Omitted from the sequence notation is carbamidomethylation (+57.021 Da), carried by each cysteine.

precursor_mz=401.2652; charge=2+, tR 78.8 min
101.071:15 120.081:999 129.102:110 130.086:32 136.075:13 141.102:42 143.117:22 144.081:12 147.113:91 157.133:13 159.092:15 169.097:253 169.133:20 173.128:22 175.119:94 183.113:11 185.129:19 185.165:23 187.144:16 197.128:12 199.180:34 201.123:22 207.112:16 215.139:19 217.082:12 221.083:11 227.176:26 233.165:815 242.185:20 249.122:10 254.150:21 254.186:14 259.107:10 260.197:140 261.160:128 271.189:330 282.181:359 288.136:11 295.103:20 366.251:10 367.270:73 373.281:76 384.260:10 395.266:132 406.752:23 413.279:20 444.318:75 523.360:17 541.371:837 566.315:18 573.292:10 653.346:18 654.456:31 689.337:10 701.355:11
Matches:
* FLPAILK, strong
Modified residues: none
Calculated monoisotopic mass: 800.5160 Da
Matched intensity: 87%
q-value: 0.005
Precursor neutral mass: 800.516 Da
Order not shown by the fragments: none
Fragment matches:
101.071 15 ?
120.081 999 F immonium
129.102 110 y1-H2O
130.086 32 y1-NH3
136.075 13 ?
141.102 42 int(PA-CO)
143.117 22 ?
144.081 12 ?
147.113 91 y1
157.133 13 int(AI-CO)
159.092 15 ?
169.097 253 int(PA)
169.133 20 ?
173.128 22 ?
175.119 94 ?
183.113 11 ?
185.129 19 int(AI)
185.165 23 ?
187.144 16 ?
197.128 12 ?
199.180 34 int(IL-CO)
201.123 22 ?
207.112 16 ?
215.139 19 ?
217.082 12 ?
221.083 11 ?
227.176 26 int(IL)
233.165 815 a2
242.185 20 y2-H2O
249.122 10 ?
254.150 21 ?
254.186 14 ?
259.107 10 ?
260.197 140 y2
261.160 128 b2
271.189 330 y5 2+
282.181 359 int(LPA)
288.136 11 ?
295.103 20 ?
366.251 10 ?
367.270 73 ?
373.281 76 y3
384.260 10 ?
395.266 132 int(LPAI)
406.752 23 ?
413.279 20 ?
444.318 75 y4
523.360 17 ?
541.371 837 y5
566.315 18 ?
573.292 10 ?
653.346 18 ?
654.456 31 y6
689.337 10 ?
701.355 11 ?

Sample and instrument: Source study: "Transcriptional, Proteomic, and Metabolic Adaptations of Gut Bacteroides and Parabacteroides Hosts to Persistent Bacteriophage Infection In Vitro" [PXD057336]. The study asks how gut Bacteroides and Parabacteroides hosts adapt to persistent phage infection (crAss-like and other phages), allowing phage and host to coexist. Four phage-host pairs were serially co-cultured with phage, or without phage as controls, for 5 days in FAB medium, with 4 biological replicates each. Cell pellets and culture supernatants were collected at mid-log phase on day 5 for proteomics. Digested with trypsin. Spectra were recorded on Orbitrap Exploris 480 using HCD fragmentation.